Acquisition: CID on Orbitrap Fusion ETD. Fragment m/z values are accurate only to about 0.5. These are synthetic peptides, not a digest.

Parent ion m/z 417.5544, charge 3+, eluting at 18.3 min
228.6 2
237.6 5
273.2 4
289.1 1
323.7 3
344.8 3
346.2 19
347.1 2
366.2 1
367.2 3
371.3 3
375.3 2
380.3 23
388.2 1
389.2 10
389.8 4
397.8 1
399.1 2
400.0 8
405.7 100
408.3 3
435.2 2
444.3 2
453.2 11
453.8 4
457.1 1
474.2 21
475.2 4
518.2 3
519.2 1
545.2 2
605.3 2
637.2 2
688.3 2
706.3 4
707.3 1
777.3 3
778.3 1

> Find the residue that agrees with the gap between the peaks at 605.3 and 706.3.
Subtraction gives 101.0, which matches the residue mass of threonine (T) (101.0).

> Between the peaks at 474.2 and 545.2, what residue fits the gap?
Spacing 71.0 -> alanine (A), residue mass 71.0.

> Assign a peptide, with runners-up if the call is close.
KEFLSTAQGNR
P(correct): 99%

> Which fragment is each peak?
237.6 (y4^2); 273.2 (y5^2); 323.7 (y6^2); 346.2 (y3); 367.2 (y7^2); 380.3 (b7-H2O^2); 389.2 (b7^2); 453.2 (b8^2); 474.2 (y4); 475.2 (y4 isotope); 518.2 (b4); 519.2 (b4 isotope); 545.2 (y5); 605.3 (b5); 706.3 (b6); 707.3 (b6 isotope); 777.3 (b7); 778.3 (b7 isotope)

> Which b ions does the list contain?
b4, b5, b6, b7 and b8.

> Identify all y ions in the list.
y3, y4, y5, y6 and y7.